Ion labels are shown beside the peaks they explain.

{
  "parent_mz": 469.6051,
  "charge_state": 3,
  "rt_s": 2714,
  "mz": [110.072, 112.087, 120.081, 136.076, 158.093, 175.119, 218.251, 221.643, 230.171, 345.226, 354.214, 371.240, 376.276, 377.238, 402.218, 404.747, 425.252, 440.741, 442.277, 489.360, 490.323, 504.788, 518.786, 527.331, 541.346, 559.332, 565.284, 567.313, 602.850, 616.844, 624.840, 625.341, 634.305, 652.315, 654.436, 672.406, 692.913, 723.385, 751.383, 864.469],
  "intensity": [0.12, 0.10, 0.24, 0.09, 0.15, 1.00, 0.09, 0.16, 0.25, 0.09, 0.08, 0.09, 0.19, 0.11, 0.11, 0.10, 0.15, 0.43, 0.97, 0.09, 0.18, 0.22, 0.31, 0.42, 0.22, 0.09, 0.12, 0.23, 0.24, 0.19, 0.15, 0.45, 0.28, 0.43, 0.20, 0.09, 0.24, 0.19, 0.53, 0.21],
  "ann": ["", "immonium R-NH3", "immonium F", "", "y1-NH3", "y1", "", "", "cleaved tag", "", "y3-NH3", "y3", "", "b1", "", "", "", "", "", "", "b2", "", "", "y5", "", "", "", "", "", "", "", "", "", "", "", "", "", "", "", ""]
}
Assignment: (+229.16)-FLVGPDGVPVR plus a sodium ion in place of a proton (+21.982 Da), site not determined
Confidence in the match: highly likely
Taxon: Rattus norvegicus | Precursor neutral mass: 1405.793 Da

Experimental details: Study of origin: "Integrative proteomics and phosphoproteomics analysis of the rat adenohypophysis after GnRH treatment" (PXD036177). The sample analysed here came from Rattus norvegicus. Conditions of this sample: material: adenohypophysis; multiplexed conditions: negative control and GnRH (gonadorelin) treated. The digestion used trypsin. The peptide ions were fragmented by HCD; the mass spectrometer was Q Exactive HF.